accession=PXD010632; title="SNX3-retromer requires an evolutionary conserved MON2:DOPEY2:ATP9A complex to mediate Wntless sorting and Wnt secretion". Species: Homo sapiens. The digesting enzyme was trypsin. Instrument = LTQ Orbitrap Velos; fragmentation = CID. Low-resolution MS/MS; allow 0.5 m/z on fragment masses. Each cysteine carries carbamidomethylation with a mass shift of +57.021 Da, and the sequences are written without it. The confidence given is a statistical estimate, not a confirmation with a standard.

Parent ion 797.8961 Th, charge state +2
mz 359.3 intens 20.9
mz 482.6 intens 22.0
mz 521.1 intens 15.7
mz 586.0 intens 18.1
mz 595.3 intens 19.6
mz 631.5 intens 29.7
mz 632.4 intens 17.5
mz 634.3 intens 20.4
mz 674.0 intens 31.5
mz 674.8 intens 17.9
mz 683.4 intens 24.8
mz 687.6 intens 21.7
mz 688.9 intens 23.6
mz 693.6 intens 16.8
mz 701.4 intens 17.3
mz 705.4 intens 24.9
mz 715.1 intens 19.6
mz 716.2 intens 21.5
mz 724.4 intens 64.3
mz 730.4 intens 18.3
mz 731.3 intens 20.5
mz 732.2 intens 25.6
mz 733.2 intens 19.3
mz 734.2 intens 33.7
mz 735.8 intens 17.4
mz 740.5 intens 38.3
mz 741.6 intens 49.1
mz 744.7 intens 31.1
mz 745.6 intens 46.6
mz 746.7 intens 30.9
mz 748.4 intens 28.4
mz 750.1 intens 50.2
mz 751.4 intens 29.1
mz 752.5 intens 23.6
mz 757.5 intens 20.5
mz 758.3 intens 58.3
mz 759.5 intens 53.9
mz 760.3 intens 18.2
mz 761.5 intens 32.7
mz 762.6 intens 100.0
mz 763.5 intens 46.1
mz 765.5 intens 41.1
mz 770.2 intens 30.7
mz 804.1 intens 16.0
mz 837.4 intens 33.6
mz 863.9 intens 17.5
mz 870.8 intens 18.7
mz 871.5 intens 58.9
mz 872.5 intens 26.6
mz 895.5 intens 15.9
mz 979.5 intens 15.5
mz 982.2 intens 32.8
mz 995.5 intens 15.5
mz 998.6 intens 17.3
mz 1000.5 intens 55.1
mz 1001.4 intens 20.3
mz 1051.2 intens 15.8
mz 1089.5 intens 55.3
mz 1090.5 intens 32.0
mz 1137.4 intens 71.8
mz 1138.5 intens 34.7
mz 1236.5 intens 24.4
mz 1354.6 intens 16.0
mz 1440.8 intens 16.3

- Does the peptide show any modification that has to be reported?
  Yes; a heavy SILAC label on K14.

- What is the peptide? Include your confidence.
  MVQVHELGCEGISK[Label:13C(6)15N(2)] (99%)

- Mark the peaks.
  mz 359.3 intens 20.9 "b3"
mz 482.6 intens 22.0 "unassigned"
mz 521.1 intens 15.7 "unassigned"
mz 586.0 intens 18.1 "unassigned"
mz 595.3 intens 19.6 "b5"
mz 631.5 intens 29.7 "unassigned"
mz 632.4 intens 17.5 "unassigned"
mz 634.3 intens 20.4 "unassigned"
mz 674.0 intens 31.5 "unassigned"
mz 674.8 intens 17.9 "unassigned"
mz 683.4 intens 24.8 "unassigned"
mz 687.6 intens 21.7 "unassigned"
mz 688.9 intens 23.6 "unassigned"
mz 693.6 intens 16.8 "unassigned"
mz 701.4 intens 17.3 "y6"
mz 705.4 intens 24.9 "unassigned"
mz 715.1 intens 19.6 "unassigned"
mz 716.2 intens 21.5 "unassigned"
mz 724.4 intens 64.3 "b6"
mz 730.4 intens 18.3 "unassigned"
mz 731.3 intens 20.5 "unassigned"
mz 732.2 intens 25.6 "unassigned"
mz 733.2 intens 19.3 "unassigned"
mz 734.2 intens 33.7 "unassigned"
mz 735.8 intens 17.4 "unassigned"
mz 740.5 intens 38.3 "unassigned"
mz 741.6 intens 49.1 "unassigned"
mz 744.7 intens 31.1 "unassigned"
mz 745.6 intens 46.6 "unassigned"
mz 746.7 intens 30.9 "unassigned"
mz 748.4 intens 28.4 "unassigned"
mz 750.1 intens 50.2 "unassigned"
mz 751.4 intens 29.1 "unassigned"
mz 752.5 intens 23.6 "unassigned"
mz 757.5 intens 20.5 "unassigned"
mz 758.3 intens 58.3 "y7"
mz 759.5 intens 53.9 "unassigned"
mz 760.3 intens 18.2 "unassigned"
mz 761.5 intens 32.7 "unassigned"
mz 762.6 intens 100.0 "unassigned"
mz 763.5 intens 46.1 "unassigned"
mz 765.5 intens 41.1 "unassigned"
mz 770.2 intens 30.7 "unassigned"
mz 804.1 intens 16.0 "unassigned"
mz 837.4 intens 33.6 "b7"
mz 863.9 intens 17.5 "unassigned"
mz 870.8 intens 18.7 "unassigned"
mz 871.5 intens 58.9 "y8"
mz 872.5 intens 26.6 "y8 iso1"
mz 895.5 intens 15.9 "unassigned"
mz 979.5 intens 15.5 "unassigned"
mz 982.2 intens 32.8 "unassigned"
mz 995.5 intens 15.5 "unassigned"
mz 998.6 intens 17.3 "unassigned"
mz 1000.5 intens 55.1 "y9"
mz 1001.4 intens 20.3 "y9 iso1"
mz 1051.2 intens 15.8 "unassigned"
mz 1089.5 intens 55.3 "unassigned"
mz 1090.5 intens 32.0 "unassigned"
mz 1137.4 intens 71.8 "y10"
mz 1138.5 intens 34.7 "y10 iso1"
mz 1236.5 intens 24.4 "y11"
mz 1354.6 intens 16.0 "unassigned"
mz 1440.8 intens 16.3 "b13"

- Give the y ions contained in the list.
  y6, y7, y8, y9, y10 and y11.

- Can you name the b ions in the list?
  b3, b5, b6, b7 and b13.

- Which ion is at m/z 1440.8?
  The m/z 1440.8 peak is b13, meaning the first 13 residues (MVQVHELGCEGIS), charge 1+.